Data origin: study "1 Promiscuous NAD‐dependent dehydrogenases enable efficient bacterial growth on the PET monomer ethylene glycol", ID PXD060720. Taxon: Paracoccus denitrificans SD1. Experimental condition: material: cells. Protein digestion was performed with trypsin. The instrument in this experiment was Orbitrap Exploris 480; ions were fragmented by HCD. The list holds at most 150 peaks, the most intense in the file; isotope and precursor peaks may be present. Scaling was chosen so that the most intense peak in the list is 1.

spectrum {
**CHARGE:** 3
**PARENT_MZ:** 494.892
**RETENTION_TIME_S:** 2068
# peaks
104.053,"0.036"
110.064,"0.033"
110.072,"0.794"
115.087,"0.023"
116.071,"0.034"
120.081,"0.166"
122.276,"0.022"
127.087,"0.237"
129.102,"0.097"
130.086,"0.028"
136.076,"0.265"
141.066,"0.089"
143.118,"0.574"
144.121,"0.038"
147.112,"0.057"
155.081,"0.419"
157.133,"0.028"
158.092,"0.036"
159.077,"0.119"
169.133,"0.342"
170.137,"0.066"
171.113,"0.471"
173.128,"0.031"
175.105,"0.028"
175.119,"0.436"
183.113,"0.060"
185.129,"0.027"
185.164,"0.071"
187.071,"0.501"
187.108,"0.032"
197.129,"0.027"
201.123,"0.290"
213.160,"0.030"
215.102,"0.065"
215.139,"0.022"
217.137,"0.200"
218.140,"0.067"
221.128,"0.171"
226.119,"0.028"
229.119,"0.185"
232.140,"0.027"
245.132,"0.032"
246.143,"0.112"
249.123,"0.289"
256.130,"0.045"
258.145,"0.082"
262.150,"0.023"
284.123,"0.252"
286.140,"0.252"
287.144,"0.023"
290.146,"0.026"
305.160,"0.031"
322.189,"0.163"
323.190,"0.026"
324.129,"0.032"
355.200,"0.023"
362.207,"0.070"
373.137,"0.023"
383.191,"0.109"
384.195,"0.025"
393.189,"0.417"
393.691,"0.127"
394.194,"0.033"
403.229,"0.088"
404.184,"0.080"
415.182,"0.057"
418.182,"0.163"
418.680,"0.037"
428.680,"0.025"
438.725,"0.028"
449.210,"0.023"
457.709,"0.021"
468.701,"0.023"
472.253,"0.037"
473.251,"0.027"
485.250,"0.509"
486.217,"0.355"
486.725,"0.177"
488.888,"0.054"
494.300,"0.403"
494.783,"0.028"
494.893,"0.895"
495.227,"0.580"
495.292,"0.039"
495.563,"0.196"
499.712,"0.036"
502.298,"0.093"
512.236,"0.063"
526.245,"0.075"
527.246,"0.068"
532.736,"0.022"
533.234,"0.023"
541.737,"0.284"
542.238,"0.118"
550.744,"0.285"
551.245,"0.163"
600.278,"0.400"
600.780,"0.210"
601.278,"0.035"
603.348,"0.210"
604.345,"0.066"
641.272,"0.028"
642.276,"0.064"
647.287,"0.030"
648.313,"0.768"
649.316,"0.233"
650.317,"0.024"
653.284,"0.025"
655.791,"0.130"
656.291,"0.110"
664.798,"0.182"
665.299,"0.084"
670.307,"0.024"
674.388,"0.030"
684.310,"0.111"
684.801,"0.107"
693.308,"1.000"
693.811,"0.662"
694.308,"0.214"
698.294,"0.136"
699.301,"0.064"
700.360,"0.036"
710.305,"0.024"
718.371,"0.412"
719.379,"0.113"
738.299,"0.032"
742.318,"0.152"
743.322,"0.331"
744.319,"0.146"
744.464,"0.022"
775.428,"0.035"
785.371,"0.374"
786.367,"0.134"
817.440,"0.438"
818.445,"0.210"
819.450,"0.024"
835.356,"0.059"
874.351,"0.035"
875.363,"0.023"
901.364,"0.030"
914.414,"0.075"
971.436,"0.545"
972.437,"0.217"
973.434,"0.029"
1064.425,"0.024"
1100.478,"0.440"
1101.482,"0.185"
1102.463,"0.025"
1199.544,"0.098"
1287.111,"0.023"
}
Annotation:
110.072	H immonium
120.081	F immonium
127.087	a2
136.076	Y immonium
155.081	b2
158.092	y1-NH3
159.077	int. GE-CO
175.119	y1
187.071	int. GE
201.123	int. EV-CO
229.119	int. EV
256.130	a3
284.123	b3
286.140	int. GEV
287.144	int. GEV+i
305.160	y2-NH3
322.189	y2
323.190	y2+i
324.129	int. GEH
355.200	a4
383.191	b4
384.195	b4+i
393.189	y5^2
393.691	y5^2+i
394.194	y5^2+2i
415.182	int. GEVE
418.182	b8^2
418.680	b8^2+i
457.709	y6^2
485.250	y3
486.217	y7^2
488.888	p-H2O^3
494.893	p^3
495.227	p^3+i
495.563	p^3+2i
499.712	b9^2
512.236	b5
541.737	y8-H2O^2
542.238	y8-H2O^2+i
550.744	y8^2
551.245	y8^2+i
600.278	y9^2
600.780	y9^2+i
601.278	y9^2+2i
648.313	y4
649.316	y4+i
650.317	y4+2i
655.791	y10-H2O^2
656.291	y10-H2O^2+i
664.798	y10^2
665.299	y10^2+i
670.307	a7
684.801	y11-NH3^2
693.308	y11^2
693.811	y11^2+i
694.308	y11^2+2i
698.294	b7
699.301	b7+i
785.371	y5
835.356	b8
914.414	y6
971.436	y7
972.437	y7+i
973.434	y7+2i
1100.478	y8
1101.482	y8+i
1199.544	y9
Peptide call: PGEVEGEHYYFR, 0.99
Molecular formula: C68H91N17O21
Calculated monoisotopic mass: 1481.6575 Da
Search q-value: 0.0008
Protein's organism: Paracoccus denitrificans
Precursor neutral mass: 1481.654 Da